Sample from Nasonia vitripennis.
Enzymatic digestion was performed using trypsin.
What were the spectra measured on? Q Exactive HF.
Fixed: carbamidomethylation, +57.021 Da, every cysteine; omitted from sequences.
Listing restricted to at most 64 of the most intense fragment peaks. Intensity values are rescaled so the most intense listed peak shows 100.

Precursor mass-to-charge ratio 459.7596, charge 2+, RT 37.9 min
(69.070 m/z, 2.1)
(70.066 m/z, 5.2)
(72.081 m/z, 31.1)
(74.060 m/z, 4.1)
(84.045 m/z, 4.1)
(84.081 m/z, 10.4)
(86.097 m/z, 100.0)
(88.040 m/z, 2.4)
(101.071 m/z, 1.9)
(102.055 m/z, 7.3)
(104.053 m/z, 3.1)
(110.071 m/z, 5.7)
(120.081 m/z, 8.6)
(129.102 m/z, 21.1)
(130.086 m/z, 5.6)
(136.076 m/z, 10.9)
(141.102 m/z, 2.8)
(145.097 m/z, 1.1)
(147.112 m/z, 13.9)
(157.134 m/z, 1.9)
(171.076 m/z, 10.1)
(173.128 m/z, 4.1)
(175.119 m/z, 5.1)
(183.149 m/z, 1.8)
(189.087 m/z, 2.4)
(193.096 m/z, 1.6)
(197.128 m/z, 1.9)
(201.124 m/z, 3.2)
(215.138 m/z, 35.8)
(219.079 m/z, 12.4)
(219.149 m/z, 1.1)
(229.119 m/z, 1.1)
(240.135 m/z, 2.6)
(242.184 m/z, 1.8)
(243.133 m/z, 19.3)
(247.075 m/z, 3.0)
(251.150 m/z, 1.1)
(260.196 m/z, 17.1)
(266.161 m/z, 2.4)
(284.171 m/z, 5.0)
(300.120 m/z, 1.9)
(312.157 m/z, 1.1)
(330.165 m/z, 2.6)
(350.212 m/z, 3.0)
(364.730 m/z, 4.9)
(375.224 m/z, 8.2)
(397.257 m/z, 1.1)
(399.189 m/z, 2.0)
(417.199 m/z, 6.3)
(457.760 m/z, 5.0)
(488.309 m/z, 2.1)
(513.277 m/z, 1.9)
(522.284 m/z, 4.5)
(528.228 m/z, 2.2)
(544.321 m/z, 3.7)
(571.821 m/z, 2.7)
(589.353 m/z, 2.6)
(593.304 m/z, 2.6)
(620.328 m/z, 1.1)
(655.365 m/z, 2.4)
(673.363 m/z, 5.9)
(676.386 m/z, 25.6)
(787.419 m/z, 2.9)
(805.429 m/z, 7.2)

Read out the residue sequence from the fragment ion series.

For precursor m/z 459.7596 and charge 2+: neutral mass 917.505 Da.

y ladder as read from the C-terminus, with water plus a proton (19.018) as the base:
y1 147.112: +128.094 = K
y2 260.196: +113.084 = L/I
y3 375.224: +115.028 = D
y4 488.309: +113.085 = L/I
y5 589.353: +101.044 = T
y6 676.386: +87.033 = S
y7 805.429: +129.043 = E
Remainder from the last y ion to MH+: 113.08 = L/I

Beginning at a proton (1.007), read the b ions from the N-terminus:
b2 243.133: +242.126 = a gap (could be E + L/I, or K + N, in either order)
b3 330.165: +87.032 = S

It matches IESTIDLK, which is 917.507 Da by calculation. Telling L from I takes more than these masses.

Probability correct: 99%
Peak labels: y1 (147.112), y2 (260.196), y3 (375.224), y4 (488.309), y5 (589.353), y6 (676.386), y7 (805.429), b2 (243.133), b3 (330.165), y1-H2O (129.102), y1-NH3 (130.086), y2-H2O (242.184), y7-H2O (787.419), b3-H2O (312.157), a2 (215.138), ST-H2O internal (171.076), ST internal (189.087), ID-CO internal (201.124), ID internal (229.119), STID internal (417.199), imm. T (74.060), imm. E-H2O (84.045), imm. K-NH3 (84.081), imm. L/I (86.097), imm. D (88.040), imm. E (102.055)